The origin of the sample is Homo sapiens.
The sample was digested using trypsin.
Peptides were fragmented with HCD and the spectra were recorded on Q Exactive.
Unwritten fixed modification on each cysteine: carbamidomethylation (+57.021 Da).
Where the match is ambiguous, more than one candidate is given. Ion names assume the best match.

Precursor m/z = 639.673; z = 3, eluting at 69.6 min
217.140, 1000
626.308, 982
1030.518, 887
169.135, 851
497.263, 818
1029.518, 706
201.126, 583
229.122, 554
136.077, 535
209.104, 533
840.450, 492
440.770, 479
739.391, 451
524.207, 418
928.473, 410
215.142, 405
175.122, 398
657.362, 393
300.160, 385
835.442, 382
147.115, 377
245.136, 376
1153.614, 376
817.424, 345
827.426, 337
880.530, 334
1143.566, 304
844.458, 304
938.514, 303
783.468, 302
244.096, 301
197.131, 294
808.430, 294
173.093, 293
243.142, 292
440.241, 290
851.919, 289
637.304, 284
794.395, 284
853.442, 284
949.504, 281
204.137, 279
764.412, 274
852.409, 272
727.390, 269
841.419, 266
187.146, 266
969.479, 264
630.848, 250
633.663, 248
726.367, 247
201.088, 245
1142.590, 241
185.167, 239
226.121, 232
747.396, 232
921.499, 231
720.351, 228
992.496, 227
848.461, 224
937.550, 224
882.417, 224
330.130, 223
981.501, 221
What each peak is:
  173.09 a2
  175.12 y1
  201.09 b2
  300.16 internal LEG
  330.13 b3
  440.24 y3
  497.26 y4
  626.31 y5
  633.66 parent-H2O³⁺
  739.39 y6
  764.41 b7
  817.42 b8-H2O
  835.44 b8
  840.45 y7
  969.48 y8
  1153.61 y10
First choice: EAEIAHIALETLEGHQR, very high
Mods: none
Calculated monoisotopic mass: 1915.9752 Da
Share of listed intensity explained: 27%
Cleavages seen: 11 of 16
Protein match: Flotillin-1 (FLOT1, O75955)
Position in protein: 93-109
Species: Homo sapiens